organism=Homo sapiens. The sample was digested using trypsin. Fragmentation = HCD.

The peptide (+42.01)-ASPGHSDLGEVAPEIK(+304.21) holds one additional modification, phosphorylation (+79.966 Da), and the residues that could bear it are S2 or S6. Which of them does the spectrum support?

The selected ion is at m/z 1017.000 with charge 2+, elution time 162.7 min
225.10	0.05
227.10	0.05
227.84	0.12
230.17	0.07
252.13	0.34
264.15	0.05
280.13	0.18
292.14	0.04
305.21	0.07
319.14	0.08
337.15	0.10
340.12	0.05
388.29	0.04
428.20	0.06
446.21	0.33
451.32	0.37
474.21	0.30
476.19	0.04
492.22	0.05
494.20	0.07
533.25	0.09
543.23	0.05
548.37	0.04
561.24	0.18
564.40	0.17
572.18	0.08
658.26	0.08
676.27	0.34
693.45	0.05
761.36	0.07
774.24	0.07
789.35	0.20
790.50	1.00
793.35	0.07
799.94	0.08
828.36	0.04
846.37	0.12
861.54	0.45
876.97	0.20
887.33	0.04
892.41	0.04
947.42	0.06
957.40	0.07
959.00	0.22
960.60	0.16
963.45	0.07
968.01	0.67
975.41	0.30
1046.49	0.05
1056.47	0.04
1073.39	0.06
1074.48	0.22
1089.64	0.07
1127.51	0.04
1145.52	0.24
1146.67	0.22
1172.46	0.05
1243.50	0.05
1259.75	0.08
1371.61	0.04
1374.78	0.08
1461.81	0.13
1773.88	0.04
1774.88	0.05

Ion(s) b5 at 572.18, y14++ at 876.97 and y11 at 1461.81: match for S2, no match for S6. The modification is on S2: (+42.01)-AS(+79.97)PGHSDLGEVAPEIK(+304.21).

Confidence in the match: 0.99
Fragment annotation: 451.32 is y1, 564.40 is y2, 693.45 is y3, 790.50 is y4, 861.54 is y5, 960.60 is y6, 1089.64 is y7, 1146.67 is y8, 1259.75 is y9, 1374.78 is y10, 1461.81 is y11, 799.94 is y12++, 876.97 is y14++, 572.18 is b5, 774.24 is b7, 887.33 is b8, 1073.39 is b10, 1172.46 is b11, 1243.50 is b12, 280.13 is b3-H3PO4, 337.15 is b4-H3PO4, 474.21 is b5-H3PO4, 561.24 is b6-H3PO4, 676.27 is b7-H3PO4, 789.35 is b8-H3PO4, 846.37 is b9-H3PO4, 975.41 is b10-H3PO4, 1074.48 is b11-H3PO4, 1145.52 is b12-H3PO4, 1371.61 is b14-H3PO4, 968.01 is prec-H3PO4++, 225.10 is HS internal, 227.10 is PE internal, 292.14 is PGH internal, 340.12 is HSD internal, 494.20 is PGHSD internal, 305.21 is cleaved tag